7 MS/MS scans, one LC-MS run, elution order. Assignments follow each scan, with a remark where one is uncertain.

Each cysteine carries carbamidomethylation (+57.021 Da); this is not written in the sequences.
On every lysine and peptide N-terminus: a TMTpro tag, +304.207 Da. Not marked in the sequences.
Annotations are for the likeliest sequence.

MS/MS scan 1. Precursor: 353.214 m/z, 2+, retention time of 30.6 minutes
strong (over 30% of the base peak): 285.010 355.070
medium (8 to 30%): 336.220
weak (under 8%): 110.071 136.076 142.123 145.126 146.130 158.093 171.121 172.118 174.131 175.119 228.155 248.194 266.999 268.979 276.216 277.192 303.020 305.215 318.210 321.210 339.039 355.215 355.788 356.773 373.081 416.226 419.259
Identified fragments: nothing assigned
Best candidate: no peptide assigned

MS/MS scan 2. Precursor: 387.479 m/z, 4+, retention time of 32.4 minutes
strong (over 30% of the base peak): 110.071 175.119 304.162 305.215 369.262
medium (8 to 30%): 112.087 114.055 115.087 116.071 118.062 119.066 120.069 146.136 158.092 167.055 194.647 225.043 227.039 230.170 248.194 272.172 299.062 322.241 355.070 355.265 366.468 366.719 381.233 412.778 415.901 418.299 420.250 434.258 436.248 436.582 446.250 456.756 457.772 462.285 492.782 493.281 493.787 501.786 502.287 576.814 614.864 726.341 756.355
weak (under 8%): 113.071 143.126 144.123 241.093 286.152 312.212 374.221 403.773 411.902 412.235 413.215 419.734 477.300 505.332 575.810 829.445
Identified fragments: nothing assigned
Best candidate: unidentified

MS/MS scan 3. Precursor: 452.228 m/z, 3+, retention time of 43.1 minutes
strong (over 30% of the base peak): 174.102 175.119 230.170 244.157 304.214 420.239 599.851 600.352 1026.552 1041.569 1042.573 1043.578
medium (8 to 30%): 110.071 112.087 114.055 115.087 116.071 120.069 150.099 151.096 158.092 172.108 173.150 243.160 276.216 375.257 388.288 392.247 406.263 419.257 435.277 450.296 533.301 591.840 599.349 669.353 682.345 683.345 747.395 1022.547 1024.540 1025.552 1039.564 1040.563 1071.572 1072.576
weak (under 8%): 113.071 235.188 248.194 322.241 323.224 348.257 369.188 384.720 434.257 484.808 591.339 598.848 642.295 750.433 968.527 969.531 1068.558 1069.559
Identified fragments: nothing assigned
Best candidate: no peptide assigned

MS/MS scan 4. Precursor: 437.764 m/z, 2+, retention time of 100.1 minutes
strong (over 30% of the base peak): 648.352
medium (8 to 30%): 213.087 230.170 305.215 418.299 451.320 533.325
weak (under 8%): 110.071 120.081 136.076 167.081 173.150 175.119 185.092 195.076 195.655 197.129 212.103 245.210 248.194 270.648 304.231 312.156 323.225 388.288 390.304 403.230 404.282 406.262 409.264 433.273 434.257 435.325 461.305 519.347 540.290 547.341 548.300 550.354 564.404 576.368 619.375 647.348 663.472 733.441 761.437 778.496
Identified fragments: nothing assigned
Best candidate: unassigned

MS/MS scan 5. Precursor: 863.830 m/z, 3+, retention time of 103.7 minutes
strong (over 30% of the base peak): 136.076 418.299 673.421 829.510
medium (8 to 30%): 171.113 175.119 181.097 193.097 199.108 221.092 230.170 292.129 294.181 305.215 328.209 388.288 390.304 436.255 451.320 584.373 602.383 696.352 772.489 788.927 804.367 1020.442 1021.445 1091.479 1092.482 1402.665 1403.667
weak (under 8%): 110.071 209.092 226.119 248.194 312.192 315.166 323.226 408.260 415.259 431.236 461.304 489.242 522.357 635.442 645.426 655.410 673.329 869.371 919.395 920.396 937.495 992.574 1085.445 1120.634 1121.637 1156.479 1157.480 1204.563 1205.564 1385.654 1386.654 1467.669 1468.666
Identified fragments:
- y3, 315.166
- b3, 696.352
- cleaved tag, 305.215
Best candidate: FEDPKFEVIEKPQA
Probability correct: 0.30
Other contenders: LMDNKQFQFGHALK 0.15
The evidence is split between these peptides.
Likely also present: IPSAVGYQPTLATDM[+15.9949]GTMQER/3 at m/z 862.77, with y1 175.119, b3 602.383, b4 673.421, b5 772.489, b6 829.510, b7 992.574, b8 1120.634

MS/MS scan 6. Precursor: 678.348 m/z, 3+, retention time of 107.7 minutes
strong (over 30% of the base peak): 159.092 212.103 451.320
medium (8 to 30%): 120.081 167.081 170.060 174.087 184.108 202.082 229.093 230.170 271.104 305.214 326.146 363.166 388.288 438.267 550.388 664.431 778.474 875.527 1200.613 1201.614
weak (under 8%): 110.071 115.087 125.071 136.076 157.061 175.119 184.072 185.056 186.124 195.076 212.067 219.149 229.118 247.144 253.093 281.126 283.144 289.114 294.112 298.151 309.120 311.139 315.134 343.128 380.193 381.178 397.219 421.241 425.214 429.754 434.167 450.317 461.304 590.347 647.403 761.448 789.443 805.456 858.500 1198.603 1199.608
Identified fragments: nothing assigned
Best candidate: unknown

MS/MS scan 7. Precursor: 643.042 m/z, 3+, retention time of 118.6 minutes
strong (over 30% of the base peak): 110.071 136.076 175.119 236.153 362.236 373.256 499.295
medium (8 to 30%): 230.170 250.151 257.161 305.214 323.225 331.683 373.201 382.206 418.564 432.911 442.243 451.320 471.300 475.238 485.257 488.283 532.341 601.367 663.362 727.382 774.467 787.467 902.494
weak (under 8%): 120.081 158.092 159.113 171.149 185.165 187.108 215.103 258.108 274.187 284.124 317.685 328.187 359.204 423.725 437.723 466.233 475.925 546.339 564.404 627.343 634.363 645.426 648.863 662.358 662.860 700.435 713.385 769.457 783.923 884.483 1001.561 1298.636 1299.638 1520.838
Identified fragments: nothing assigned
Best candidate: no peptide assigned

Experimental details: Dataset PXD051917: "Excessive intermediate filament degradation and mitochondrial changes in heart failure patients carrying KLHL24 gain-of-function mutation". The sample derives from Homo sapiens. Digestion: trypsin. The instrument in this experiment was Orbitrap Exploris 480; ions were fragmented by HCD.